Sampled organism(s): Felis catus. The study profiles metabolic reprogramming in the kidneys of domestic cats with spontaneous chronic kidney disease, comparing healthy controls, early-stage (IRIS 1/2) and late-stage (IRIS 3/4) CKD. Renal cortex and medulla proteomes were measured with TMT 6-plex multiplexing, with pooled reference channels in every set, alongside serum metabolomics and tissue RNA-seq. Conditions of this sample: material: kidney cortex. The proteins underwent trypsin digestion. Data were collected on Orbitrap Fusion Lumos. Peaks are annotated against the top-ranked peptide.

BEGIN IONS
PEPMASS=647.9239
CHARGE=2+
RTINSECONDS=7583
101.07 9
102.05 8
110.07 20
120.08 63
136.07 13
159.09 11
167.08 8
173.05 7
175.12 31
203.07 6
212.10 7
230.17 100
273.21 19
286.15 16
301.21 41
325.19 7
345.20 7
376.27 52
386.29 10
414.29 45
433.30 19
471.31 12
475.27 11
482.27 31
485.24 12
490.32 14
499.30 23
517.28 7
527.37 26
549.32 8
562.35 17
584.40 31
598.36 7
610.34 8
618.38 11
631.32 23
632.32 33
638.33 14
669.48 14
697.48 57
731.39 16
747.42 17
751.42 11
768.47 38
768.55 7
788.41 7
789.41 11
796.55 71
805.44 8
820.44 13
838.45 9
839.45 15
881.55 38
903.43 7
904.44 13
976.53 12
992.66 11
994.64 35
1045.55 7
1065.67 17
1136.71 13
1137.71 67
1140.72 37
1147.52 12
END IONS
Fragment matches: Q immonium = 101.07, y1 = 175.12, cleaved tag = 230.17, a1 = 273.21, y2-NH3 = 286.15, b1 = 301.21, int(PVQ) = 325.19, a2 = 386.29, b2 = 414.29, y4-NH3 = 482.27, y4 = 499.30, b3 = 527.37, b4 = 584.40, y5 = 598.36, a5 = 669.48, b5 = 697.48, y7 = 768.47, a6 = 768.55, b6 = 796.55, y8 = 881.55, b8 = 992.66, y9 = 994.64
Sequence: (+229.16)-ALLGLVPVQR
P(correct): 0.99
Modifications: a TMT 6/10/11-plex tag on the N-terminus; Molecular formula: C57[13C]4H108N15[15N]O14; Calculated mass: 1293.8335 Da; Precursor mass error: -0.2 ppm; Bonds covered: 8 of 9; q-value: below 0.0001; Species: Felis catus; Neutral mass: 1293.833 Da; Residues whose order the peaks leave open: P7-V8